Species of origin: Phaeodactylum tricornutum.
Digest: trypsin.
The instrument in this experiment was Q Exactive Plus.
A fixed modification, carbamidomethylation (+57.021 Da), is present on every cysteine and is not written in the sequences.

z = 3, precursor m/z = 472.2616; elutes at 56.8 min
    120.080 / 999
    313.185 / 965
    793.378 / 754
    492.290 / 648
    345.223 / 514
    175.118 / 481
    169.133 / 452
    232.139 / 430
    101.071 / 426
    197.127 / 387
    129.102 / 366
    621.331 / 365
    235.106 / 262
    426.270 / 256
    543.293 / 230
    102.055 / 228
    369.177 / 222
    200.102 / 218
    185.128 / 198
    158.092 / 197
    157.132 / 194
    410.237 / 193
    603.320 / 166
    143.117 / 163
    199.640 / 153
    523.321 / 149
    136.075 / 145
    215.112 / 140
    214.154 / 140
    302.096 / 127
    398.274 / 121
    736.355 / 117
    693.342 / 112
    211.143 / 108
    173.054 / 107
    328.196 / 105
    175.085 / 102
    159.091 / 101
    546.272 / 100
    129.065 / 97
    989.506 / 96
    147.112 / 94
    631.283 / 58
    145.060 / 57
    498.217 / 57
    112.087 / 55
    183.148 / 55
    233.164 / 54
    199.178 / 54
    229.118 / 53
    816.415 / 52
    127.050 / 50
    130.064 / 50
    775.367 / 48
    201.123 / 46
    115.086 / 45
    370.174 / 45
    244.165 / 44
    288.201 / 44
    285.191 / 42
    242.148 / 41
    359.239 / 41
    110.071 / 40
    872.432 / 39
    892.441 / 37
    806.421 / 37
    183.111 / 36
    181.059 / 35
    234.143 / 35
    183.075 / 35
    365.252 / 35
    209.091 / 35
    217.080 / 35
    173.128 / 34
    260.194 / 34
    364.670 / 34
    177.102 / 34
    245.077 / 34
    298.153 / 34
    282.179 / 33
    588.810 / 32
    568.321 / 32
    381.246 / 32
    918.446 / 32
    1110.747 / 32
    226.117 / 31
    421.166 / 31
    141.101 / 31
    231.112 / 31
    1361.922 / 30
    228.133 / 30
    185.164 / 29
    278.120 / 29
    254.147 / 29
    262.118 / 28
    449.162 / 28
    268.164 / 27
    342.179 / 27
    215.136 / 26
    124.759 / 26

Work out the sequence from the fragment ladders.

Taking the precursor at m/z 472.2616 with its charge of 3+, we get a neutral mass of 1413.763 Da.

We read the y series from the C-terminus, starting from water plus a proton (19.018):
y1 175.118: +156.100 = R
y2 232.139: +57.021 = G
y3 345.223: +113.084 = L/I
y4 492.290: +147.067 = F
y5 621.331: +129.041 = E
y6 736.355: +115.024 = D
y7 793.378: +57.023 = G
y8 892.441: +99.063 = V
y9 989.506: +97.065 = P
Final y -> MH+: 425.26 = a gap, not read here

b-ion series, N-terminus onward, starting at 1.007 (a proton):
b2 185.128: +184.121 = a gap consistent with A + L/I
b3 313.185: +128.057 = Q
b4 426.270: +113.085 = L/I
b5 523.321: +97.051 = P

That gives {184.121}QLPVGDEFLGR; these steps do not settle the rest. L = Leu or Ile.

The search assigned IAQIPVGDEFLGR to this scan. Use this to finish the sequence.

- IA: calculated 184.121, observed 184.121
Total: 1413.762 Da calculated, 1413.763 Da from the precursor.

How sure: 99%
Assignments: 101.07 immonium Q; 102.06 immonium E; 112.09 immonium R-17; 120.08 immonium F; 145.06 internal-GD-28; 157.13 a2; 158.09 y1-17; 169.13 internal-PV-28; 173.05 internal-GD; 175.12 y1; 183.15 internal-IP-28; 185.13 b2; 197.13 internal-PV; 200.10 internal-AQ; 211.14 internal-IP; 214.15 internal-QI-28; 215.11 y2-17; 217.08 internal-DE-28; 232.14 y2; 242.15 internal-QI; 245.08 internal-DE; 254.15 internal-PVG; 285.19 a3; 302.10 internal-GDE; 313.19 b3; 328.20 y3-17; 345.22 y3; 369.18 internal-PVGD; 398.27 a4; 410.24 internal-AQIP; 426.27 b4; 449.16 internal-GDEF; 492.29 y4; 498.22 internal-PVGDE; 523.32 b5; 603.32 y5-18; 621.33 y5; 736.36 y6; 775.37 y7-18; 793.38 y7; 892.44 y8; 989.51 y9